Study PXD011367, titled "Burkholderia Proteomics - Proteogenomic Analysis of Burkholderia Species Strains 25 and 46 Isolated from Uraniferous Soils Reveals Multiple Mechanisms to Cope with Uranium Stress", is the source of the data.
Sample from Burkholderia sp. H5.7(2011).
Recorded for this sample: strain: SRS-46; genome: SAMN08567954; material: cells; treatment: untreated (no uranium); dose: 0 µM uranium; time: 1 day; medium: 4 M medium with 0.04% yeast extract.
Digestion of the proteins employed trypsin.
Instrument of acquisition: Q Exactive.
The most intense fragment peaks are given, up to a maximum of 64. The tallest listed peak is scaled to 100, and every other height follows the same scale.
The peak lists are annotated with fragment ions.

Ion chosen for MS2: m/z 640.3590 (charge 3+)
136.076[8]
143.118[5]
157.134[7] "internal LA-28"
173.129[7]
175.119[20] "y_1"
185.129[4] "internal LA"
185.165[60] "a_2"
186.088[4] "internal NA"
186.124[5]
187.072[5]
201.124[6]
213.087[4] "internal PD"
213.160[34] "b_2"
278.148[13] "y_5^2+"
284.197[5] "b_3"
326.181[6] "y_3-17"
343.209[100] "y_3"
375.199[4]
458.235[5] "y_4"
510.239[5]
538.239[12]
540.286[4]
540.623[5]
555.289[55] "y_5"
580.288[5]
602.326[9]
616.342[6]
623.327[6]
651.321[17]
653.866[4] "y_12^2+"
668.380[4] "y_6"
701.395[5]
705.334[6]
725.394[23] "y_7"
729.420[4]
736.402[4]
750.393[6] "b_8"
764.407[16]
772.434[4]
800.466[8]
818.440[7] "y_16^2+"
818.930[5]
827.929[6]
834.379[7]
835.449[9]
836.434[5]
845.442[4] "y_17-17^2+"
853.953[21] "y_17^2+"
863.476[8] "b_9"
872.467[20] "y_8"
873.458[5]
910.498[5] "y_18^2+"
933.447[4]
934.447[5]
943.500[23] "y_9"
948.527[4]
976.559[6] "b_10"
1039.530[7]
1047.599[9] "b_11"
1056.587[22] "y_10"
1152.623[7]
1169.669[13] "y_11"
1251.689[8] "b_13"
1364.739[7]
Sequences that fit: {"VLASNAGHLLAFGLPDPAR": "near certain"}
Molecular formula: C87H139N25O24
Calculated monoisotopic mass: 1918.0425 Da
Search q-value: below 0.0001
Apparently also in the isolation window: RIEVGKENTTIIDGAGEAVNIEAR, charge 4, m/z 639.59; its peaks: 375.199 [y_3] | 602.326 [y_5] | 701.395 [y_6] | 772.434 [y_7]